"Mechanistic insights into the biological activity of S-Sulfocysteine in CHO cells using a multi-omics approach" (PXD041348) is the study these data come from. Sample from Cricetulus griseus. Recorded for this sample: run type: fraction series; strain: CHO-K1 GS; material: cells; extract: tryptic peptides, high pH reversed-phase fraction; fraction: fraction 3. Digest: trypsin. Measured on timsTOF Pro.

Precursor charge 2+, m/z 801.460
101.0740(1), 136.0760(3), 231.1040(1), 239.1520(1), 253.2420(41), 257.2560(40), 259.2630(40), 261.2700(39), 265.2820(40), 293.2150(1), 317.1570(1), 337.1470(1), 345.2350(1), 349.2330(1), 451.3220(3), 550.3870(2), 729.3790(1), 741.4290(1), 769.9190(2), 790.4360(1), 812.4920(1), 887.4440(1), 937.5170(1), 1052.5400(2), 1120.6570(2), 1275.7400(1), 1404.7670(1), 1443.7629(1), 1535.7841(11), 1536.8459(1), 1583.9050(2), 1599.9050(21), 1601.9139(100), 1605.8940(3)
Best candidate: [TMTpro]-GAQTQFDVK[TMTpro] [55%]
Annotation:
101.0740(1) <none>, 136.0760(3) <none>, 231.1040(1) <none>, 239.1520(1) <none>, 253.2420(41) <none>, 257.2560(40) <none>, 259.2630(40) <none>, 261.2700(39) <none>, 265.2820(40) <none>, 293.2150(1) <none>, 317.1570(1) <none>, 337.1470(1) <none>, 345.2350(1) <none>, 349.2330(1) <none>, 451.3220(3) <y1+>, 550.3870(2) <y2+>, 729.3790(1) <none>, 741.4290(1) <none>, 769.9190(2) <none>, 790.4360(1) <b5+>, 812.4920(1) <y4+>, 887.4440(1) <none>, 937.5170(1) <b6+>, 1052.5400(2) <b7+>, 1120.6570(2) <none>, 1275.7400(1) <none>, 1404.7670(1) <none>, 1443.7629(1) <none>, 1535.7841(11) <none>, 1536.8459(1) <none>, 1583.9050(2) <none>, 1599.9050(21) <none>, 1601.9139(100) <precursor+>, 1605.8940(3) <none>